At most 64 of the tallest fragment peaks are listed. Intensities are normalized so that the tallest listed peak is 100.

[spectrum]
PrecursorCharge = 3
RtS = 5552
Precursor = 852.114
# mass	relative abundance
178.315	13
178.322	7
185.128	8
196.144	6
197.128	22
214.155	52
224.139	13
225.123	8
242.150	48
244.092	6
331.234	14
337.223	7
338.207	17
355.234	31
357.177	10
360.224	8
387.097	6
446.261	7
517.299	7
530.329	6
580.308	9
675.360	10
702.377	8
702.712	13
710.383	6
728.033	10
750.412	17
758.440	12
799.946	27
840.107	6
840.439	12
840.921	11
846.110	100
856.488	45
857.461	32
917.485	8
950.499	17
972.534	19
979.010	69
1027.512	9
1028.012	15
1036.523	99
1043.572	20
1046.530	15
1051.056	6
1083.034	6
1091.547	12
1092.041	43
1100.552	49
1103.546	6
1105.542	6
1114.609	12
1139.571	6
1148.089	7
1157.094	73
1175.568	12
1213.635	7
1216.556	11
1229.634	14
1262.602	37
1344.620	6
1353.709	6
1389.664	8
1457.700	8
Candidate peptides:
1. QLLQDGWDVTATVRDPNKADALK (99%)
PTMs: none | Monoisotopic mass: 2553.3187 Da | Backbone bonds with an ion: 13 of 22 | Precursor neutral mass: 2553.320 Da | Order taken from the database: T10-D15, P16-K18, A21-K23
Fragment ions: 846.11: precursor-H2O+++; 1036.52: y19++; 1157.09: y21++; 979.01: y18++; 214.16: a2+; 1100.55: y20++; 242.15: b2+; 856.49: y8+; 1092.04: y20-NH3++; 857.46: y16++; 355.23: b3+; 799.95: y15++; 338.21: b3-NH3+; 750.41: y14++; 950.50: y17++; 1028.01: y19-NH3++; 1046.53: b19-NH3++; 331.23: y3+; 224.14: b2-H2O+; 1091.55: y20-H2O++; 840.92: b15-H2O++; 357.18: int(LQD); 1027.51: y19-H2O++; 580.31: b5-H2O+; 225.12: b2-NH3+; 185.13: int(AL); 446.26: y4+; 517.30: y5+; 1213.64: y22++; 337.22: b3-H2O+; 1103.55: b20-H2O++; 244.09: int(QD)

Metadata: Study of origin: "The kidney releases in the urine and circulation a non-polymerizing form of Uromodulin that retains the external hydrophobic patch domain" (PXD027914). Recorded for this sample: organism: Homo sapiens; method: Orbitrap Fusion Lumos, trypsin digest, EThcD. Peptides were produced with trypsin as the protease. Ion dissociation was performed by HCD.